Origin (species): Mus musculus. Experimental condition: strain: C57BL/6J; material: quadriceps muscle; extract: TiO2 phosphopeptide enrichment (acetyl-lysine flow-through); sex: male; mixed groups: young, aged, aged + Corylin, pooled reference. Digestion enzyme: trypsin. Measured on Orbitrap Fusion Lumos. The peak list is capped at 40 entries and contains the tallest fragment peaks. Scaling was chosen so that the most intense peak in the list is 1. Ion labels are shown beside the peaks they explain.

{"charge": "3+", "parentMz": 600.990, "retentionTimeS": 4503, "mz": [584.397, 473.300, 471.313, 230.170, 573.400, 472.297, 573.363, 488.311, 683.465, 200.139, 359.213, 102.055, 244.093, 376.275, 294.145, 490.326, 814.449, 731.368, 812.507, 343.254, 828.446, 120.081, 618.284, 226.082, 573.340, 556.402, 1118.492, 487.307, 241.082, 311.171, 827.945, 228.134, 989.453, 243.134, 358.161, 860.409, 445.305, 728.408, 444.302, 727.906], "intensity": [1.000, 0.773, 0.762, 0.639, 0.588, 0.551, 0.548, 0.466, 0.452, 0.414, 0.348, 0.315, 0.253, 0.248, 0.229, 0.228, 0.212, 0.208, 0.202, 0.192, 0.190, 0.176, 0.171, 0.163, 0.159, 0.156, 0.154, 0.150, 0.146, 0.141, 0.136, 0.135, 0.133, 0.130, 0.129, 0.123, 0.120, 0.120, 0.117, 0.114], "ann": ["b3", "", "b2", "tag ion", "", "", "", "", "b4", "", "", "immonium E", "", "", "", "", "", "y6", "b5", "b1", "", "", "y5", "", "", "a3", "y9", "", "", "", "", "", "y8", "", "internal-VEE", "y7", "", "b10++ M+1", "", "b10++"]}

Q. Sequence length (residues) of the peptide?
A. 13 residues.

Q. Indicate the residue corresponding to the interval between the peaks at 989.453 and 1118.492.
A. Gap of 129.039 observed, consistent with residue mass 129.043 for glutamate (E).

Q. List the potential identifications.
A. [TMT6plex]-IQLVEEELDRAQE
Assignment confidence: confident
Not ruled out: none

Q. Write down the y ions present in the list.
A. y5, y6, y7, y8 and y9.

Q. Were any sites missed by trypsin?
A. n = 1; after R10.

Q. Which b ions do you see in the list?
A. b1, b2, b3, b4, b5 and b10.

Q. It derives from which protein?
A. Tropomyosin beta chain (Tpm2, P58774), residues 92 to 104; the same sequence is also encoded elsewhere (other genes: 3).